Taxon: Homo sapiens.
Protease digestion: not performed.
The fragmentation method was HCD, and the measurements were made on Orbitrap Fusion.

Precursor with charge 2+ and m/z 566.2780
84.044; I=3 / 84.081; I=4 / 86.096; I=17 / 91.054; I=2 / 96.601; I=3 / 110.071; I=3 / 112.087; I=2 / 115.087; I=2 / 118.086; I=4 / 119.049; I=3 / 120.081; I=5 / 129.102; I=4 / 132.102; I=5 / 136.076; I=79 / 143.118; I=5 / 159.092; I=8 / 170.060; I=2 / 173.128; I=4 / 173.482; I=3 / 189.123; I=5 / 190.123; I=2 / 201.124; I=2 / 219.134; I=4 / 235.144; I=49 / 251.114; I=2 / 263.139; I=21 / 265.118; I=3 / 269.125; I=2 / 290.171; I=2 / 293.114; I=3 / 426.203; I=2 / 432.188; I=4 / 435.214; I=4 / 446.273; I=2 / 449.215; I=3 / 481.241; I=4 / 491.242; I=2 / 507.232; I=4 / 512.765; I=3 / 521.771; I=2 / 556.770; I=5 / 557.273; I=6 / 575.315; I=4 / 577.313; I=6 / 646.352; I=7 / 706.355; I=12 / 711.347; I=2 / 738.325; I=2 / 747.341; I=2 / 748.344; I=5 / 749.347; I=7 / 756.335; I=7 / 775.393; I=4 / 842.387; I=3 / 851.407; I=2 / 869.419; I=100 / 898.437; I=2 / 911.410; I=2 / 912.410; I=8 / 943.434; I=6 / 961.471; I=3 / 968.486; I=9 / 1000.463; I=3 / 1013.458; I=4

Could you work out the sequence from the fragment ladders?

With m/z 566.2780 and charge 2+, the precursor has a neutral mass of 1130.541 Da.

y ladder as read from the C-terminus, with water plus a proton (19.018) as the base:
y1 132.102: +113.084 = L/I
y2 189.123: +57.021 = G
y3 290.171: +101.048 = T
y5 577.313: +287.142 = a gap that fits M + R, or T + W (order open)
y6 706.355: +129.042 = E
y7 869.419: +163.064 = Y
y8 968.486: +99.067 = V
Last y ion to whole peptide (MH+): 163.06 = Y

b series | from N-terminus | start H+ (1.007):
b2 263.139: +262.132 = a gap that fits V + Y (order open)
b3 426.203: +163.064 = Y
b5 711.347: +285.144 = a gap that fits E + R, or V + W (order open)
b6 842.387: +131.040 = M
b7 943.434: +101.047 = T
b8 1000.463: +57.029 = G
Gap from the last b ion to MH+ - H2O: 113.08 = L/I

Given the precursor mass, the b ion at 711.347 and the y ion at 577.313 break bonds that are 156.10 apart: R

matched_peptide = YVYERMTGL; calculated_mass = 1130.543 Da. Caveat: nothing in these steps tells L from I.

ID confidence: 99%
Marked peaks: E-H2O immonium 84.044, L/I immonium 86.096, R-NH3 immonium 112.087, y1 132.102, Y immonium 136.076, y2 189.123, a2 235.144, b2 263.139, internal YE-CO 265.118, y3 290.171, internal YE 293.114, b3 426.203, y7^2+ 435.214, internal YER 449.215, p-H2O^2+ 557.273, y5 577.313, y6 706.355, b5 711.347, b6 842.387, y7-H2O 851.407, y7 869.419, b7 943.434, y8 968.486, b8 1000.463